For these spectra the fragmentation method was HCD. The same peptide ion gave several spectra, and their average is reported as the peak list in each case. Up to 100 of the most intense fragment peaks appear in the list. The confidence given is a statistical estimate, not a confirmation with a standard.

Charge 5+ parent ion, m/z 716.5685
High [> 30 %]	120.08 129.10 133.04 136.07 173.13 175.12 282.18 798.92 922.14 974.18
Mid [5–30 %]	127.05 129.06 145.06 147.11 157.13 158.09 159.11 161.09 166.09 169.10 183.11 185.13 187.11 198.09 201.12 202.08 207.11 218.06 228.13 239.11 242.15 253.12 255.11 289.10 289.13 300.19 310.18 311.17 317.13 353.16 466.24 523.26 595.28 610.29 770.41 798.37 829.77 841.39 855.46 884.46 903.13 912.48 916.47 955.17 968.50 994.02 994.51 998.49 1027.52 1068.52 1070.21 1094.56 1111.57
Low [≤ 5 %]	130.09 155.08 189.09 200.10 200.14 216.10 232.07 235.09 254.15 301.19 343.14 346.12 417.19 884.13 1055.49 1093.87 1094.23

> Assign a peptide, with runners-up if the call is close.
VSLAGAC[Carbamidomethyl]GVGGYGSRSLYNLGGSKRISISTSGGSFR
Match probability: 99%

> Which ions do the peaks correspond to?
- 175.12: y_1
- 466.24: y_4
- 523.26: y_5
- 610.29: y_6
- 798.37: y_8
- 998.49: y_10
- 1111.57: y_11
- 770.41: y_15(2+)
- 798.92: y_16(2+)
- 855.46: y_17(2+)
- 912.48: y_18(2+)
- 994.02: y_19(2+)
- 829.77: y_24(3+)
- 884.13: y_25(3+)
- 903.13: y_26(3+)
- 922.14: y_27(3+)
- 955.17: y_28(3+)
- 974.18: y_29(3+)
- 1027.52: y_30(3+)
- 1070.21: y_32(3+)
- 1093.87: y_33(3+)
- 187.11: b_2
- 300.19: b_3
- 158.09: y_1-NH3
- 1094.56: y_11-NH3
- 169.10: b_2-H2O
- 282.18: b_3-H2O
- 159.11: a_2
- 127.05: internal GS-H2O
- 129.06: internal AG
- 145.06: internal GS
- 157.13: internal LA-CO
- 161.09: internal ST-CO
- 173.13: internal SL-CO
- 183.11: internal SL-H2O
- 185.13: internal LA
- 189.09: internal ST
- 200.10: internal AGA
- 200.14: internal NL-CO
- 201.12: internal SL
- 202.08: internal GGS
- 218.06: internal C[Carbamidomethyl]G
- 228.13: internal NL
- 232.07: internal AC[Carbamidomethyl]
- 242.15: internal LAG
- 289.10: internal GAC[Carbamidomethyl]
- 317.13: internal C[Carbamidomethyl]GV
- 346.12: internal GAC[Carbamidomethyl]G
- 120.08: Imm-F
- 133.04: Imm-C(cam)
- 136.07: Imm-Y
- 884.46: y_25(3+) isotope
- 994.51: y_19(2+) isotope

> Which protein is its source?
Keratin, type II cytoskeletal 5 (KRT5, P13647), residues 49 to 84.

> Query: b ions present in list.
b2 and b3.

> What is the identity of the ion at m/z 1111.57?
m/z 1111.57 is y_11: the last 11 residues (ISISTSGGSFR), charge 1+.

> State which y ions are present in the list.
y1, y4, y5, y6, y8, y10, y11, y15, y16, y17, y18, y19, y24, y25, y26, y27, y28, y29, y30, y32 and y33.